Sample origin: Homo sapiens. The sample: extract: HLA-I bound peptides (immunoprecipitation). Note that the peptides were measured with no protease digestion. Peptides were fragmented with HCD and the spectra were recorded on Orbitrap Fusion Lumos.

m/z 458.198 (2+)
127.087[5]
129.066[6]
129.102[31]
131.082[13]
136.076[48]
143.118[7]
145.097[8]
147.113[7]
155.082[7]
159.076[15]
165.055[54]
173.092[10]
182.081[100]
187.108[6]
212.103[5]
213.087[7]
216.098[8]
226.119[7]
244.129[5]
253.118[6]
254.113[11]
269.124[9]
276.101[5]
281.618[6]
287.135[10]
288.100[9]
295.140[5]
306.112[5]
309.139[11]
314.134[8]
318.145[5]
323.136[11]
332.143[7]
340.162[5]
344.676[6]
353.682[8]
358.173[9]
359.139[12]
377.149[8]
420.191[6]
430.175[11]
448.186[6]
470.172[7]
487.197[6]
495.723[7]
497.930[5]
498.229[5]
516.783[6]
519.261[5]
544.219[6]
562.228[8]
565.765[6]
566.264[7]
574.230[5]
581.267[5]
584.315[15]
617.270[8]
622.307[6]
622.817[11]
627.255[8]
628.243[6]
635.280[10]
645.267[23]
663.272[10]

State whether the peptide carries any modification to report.
Yes, modified as follows: oxidation on M6.

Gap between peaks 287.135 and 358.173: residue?
The peaks are 71.038 apart, matching alanine (A) with residue mass 71.037.

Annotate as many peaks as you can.
| m/z | ion |
|---|---|
| 182.081 | y1+ |
| 253.118 | y2+ |
| 159.076 | b2+ |
| 287.135 | b3+ |
| 358.173 | b4+ |
| 562.228 | b6+ |
| 663.272 | b7+ |
| 269.124 | b3-H2O+ |
| 340.162 | b4-H2O+ |
| 498.229 | b6-CH4SO+ |
| 544.219 | b6-H2O+ |
| 645.267 | b7-H2O+ |
| 131.082 | a2+ |
| 635.280 | a7+ |
| 276.101 | internal AGM[+15.9949] |
| 288.100 | internal GM[+15.9949]T-H2O |
| 306.112 | internal GM[+15.9949]T |
| 377.149 | internal AGM[+15.9949]T |
| 136.076 | Y immonium |

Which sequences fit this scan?
ASQAGM[+15.9949]TAY (confidence 95%)

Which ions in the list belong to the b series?
b2, b3, b4, b6 and b7.

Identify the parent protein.
Calponin-3 (CNN3, Q15417), residues 174 to 182.

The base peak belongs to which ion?
You are looking at y1+ at m/z 182.081, which corresponds to the last residue (Y), charge 1+.

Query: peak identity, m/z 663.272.
The peak at m/z 663.272 is assigned to b7+, which represents the first 7 residues (ASQAGMT), charge 1+.